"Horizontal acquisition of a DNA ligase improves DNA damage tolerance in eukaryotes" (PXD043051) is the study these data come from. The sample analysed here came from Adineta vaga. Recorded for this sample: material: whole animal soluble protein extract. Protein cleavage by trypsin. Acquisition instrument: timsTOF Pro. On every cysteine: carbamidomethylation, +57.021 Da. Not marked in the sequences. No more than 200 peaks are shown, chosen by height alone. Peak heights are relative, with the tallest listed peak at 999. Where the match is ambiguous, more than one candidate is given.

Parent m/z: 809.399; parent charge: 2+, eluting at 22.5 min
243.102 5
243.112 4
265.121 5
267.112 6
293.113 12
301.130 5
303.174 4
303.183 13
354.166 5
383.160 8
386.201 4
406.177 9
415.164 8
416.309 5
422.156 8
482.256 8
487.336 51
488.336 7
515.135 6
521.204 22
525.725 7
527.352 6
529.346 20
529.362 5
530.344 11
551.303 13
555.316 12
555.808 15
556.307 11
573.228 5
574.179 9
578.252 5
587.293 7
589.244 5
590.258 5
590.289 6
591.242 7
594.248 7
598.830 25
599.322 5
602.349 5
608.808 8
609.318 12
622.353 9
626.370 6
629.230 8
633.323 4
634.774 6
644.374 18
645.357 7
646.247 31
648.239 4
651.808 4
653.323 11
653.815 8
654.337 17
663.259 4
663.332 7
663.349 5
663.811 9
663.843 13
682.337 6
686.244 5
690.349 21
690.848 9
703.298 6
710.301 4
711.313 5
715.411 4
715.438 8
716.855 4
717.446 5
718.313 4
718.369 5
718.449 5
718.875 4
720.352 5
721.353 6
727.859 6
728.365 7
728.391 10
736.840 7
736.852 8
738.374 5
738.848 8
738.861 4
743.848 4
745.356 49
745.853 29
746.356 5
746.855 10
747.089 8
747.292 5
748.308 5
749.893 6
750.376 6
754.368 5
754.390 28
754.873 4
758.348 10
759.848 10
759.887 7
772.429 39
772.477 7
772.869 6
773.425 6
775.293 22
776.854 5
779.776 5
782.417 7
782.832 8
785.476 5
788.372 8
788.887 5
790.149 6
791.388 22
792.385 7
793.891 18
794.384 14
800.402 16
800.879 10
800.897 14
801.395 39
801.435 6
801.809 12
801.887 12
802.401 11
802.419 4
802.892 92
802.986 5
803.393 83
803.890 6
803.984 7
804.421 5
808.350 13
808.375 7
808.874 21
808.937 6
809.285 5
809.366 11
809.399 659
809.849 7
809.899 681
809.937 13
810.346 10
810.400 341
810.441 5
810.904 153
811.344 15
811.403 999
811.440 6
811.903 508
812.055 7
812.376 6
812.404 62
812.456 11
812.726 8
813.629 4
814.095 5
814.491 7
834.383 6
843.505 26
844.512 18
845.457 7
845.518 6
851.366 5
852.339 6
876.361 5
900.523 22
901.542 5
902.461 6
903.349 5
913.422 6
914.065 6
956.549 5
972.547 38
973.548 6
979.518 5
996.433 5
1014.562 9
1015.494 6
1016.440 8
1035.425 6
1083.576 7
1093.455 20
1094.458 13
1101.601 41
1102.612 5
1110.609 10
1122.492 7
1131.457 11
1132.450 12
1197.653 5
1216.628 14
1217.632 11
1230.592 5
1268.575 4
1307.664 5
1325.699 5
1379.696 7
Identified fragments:
487.34,y4
715.44,y6
843.51,y7
972.55,y8
555.32,y9++
598.83,y10++
1325.70,y11
663.35,y11++
727.86,y12++
293.11,b2
422.16,b3
646.25,b5
775.29,b6
903.35,b7
1016.44,b8
1131.46,b9
1307.66,y11-H2O
654.34,y11-H2O++
265.12,a2
747.29,a6
800.40,prec-H2O++
800.88,prec-NH3++
809.40,prec++
488.34,y4 13C
728.37,y12++ 13C
800.90,prec-H2O++ 13C
809.90,prec++ 13C
810.40,prec++ 13C2
810.90,prec++ 13C3
844.51,y7 13C
845.52,y7 13C2
973.55,y8 13C
1132.45,b9 13C
Assignment: YEESHEQIDALRK
Assignment confidence: 0.90
PTMs: none
Calculated monoisotopic mass: 1616.7794 Da
Share of listed intensity explained: 41%
Backbone bonds with an ion: 9 of 12
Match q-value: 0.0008
Observed mass: 1616.783 Da
Peptide ends: one end was not made by the enzyme
Order not shown by the fragments: A10-K13